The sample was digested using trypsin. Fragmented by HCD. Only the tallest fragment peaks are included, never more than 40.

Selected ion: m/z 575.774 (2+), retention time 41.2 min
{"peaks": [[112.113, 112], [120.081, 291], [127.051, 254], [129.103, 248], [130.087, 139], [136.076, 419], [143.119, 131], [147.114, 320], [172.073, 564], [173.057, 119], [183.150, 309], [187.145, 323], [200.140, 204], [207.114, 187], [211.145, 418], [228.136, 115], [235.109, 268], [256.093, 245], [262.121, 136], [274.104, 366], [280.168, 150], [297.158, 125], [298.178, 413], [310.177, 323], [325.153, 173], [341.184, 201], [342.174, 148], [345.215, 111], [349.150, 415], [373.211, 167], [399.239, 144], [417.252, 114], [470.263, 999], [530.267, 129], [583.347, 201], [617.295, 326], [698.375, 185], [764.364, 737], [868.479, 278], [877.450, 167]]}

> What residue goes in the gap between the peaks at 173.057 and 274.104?
A difference of 101.047 is observed; it matches threonine (T), residue mass 101.048.

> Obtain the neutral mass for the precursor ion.
1149.533 Da, i.e. (m/z − 1.00728) × 2.

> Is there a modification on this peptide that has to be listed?
No, none to report.

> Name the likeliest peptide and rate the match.
- GDTLFSGYYK (prob. 0.99)

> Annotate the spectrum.
mz,ion
147.114,y1
310.177,y2
530.267,y4
617.295,y5
764.364,y6
877.450,y7
173.057,b2
274.104,b3
129.103,y1-H2O
130.087,y1-NH3
256.093,b3-H2O
120.081,imm. F
136.076,imm. Y

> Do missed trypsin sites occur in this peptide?
Zero missed sites.

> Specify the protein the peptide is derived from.
Long-chain-fatty-acid--CoA ligase (CFC21_065255, A0A9R1H2D9), residues 483 to 492; the same sequence is also encoded elsewhere (other genes: 3).

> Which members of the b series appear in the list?
b2 and b3.

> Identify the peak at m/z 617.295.
For m/z 617.295, the assignment is y5: the last 5 residues (SGYYK), charge 1+.